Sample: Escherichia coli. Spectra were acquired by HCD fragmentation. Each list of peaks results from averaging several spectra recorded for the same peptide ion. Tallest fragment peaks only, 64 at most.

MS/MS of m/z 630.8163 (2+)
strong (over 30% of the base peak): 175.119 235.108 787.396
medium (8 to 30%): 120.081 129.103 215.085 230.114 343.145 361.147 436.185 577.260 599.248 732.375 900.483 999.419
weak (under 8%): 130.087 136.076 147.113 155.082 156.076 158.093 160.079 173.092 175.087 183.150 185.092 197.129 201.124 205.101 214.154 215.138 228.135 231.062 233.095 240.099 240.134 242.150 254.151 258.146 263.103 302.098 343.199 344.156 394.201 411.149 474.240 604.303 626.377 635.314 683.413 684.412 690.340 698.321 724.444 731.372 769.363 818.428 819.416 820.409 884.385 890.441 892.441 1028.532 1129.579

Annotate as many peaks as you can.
{"158.093": "y1-NH3", "175.119": "y1", "201.124": "internal IS", "205.101": "a2", "214.154": "internal QL-CO", "215.085": "b2-H2O", "230.114": "internal TQ", "233.095": "b2", "242.150": "internal QL", "343.145": "b3-H2O", "343.199": "internal TQL", "344.156": "y3-NH3", "361.147": "b3", "394.201": "y7++", "474.240": "b4", "577.260": "y5", "690.340": "y6", "787.396": "y7", "1028.532": "y9", "1129.579": "y10"}

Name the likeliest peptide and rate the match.
MTQLPISEADR
Probability correct: 99%

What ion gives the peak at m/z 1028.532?
The identity of the m/z 1028.532 peak is y9: the last 9 residues (QLPISEADR), charge 1+.